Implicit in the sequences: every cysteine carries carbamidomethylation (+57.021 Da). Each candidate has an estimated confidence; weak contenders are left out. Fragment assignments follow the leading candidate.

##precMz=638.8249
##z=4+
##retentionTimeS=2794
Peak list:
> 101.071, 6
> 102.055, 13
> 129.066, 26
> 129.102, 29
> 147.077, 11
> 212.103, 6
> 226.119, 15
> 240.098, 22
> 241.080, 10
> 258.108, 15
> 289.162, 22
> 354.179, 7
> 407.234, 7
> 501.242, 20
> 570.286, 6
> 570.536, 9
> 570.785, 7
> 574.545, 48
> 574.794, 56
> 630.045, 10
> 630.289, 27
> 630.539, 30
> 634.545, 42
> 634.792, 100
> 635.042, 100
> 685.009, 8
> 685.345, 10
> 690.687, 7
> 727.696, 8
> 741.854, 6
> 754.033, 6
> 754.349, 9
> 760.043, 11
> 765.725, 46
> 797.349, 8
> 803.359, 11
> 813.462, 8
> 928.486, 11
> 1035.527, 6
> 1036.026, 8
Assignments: 289.162 is y2, 501.242 is y4, 813.462 is y7, 407.234 is y7^2, 928.486 is y8, 1035.527 is y17^2, 690.687 is y17^3, 765.725 is y19^3, 574.545 is y19^4, 258.108 is b2, 240.098 is b2-H2O, 241.080 is b2-NH3, 102.055 is a1, 354.179 is int(QPQ), 101.071 is imm(Q), 574.794 is y19^4 13C, 1036.026 is y17^2 13C
Putative IDs:
#1 EQPQQNECQIQKLN(deam)ALKPDNR: low, 40%
#2 EQPQQNECQIQKLNALKPDNR via the M+1 peak: very low, 35%
#3 something unlisted: very low, 25%
Neutral mass: 2551.270 Da

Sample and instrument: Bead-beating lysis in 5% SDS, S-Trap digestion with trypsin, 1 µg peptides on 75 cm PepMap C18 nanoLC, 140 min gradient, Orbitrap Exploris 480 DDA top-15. The sample: material: tempeh; extract: SDS lysate, S-Trap tryptic peptides. Proteins were proteolysed with trypsin. These are HCD spectra acquired on Orbitrap Exploris 480.